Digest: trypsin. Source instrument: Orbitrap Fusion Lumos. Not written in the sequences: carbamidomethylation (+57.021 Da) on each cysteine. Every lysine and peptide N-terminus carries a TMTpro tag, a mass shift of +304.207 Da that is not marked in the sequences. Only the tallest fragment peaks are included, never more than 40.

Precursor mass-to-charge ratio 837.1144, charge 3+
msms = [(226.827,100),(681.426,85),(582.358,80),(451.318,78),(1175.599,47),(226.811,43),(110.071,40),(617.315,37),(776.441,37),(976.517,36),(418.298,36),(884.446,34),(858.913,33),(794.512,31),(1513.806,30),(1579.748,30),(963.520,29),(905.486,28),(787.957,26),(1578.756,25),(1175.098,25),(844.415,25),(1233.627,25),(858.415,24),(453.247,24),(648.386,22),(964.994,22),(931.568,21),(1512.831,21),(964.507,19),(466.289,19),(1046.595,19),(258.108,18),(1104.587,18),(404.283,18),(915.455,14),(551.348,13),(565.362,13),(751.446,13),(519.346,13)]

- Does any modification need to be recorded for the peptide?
  No, nothing to report.

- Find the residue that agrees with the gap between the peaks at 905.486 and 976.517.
  The two peaks differ by 71.031; this matches alanine (A), residue mass 71.037.

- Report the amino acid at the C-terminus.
  K, that is, lysine.

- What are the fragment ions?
  y1 451.318 | y2 582.358 | y3 681.426 | y4 794.512 | y5 931.568 | y5++ 466.289 | y6 1046.595 | b1 418.298 | b2 519.346 | b3 648.386 | b4 776.441 | b5 905.486 | b6 976.517 | b7 1104.587 | b8 1233.627 | b11 1578.756 | b12++ 858.415 | int. EQ 258.108 | imm. H 110.071 | b12++ isotope 858.913 | b11 isotope 1579.748

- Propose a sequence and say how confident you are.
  {"ITEQEAQEMVDHLVMK": 0.99}

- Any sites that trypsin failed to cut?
  No site was missed.

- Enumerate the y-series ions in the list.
  y1, y2, y3, y4, y5 and y6.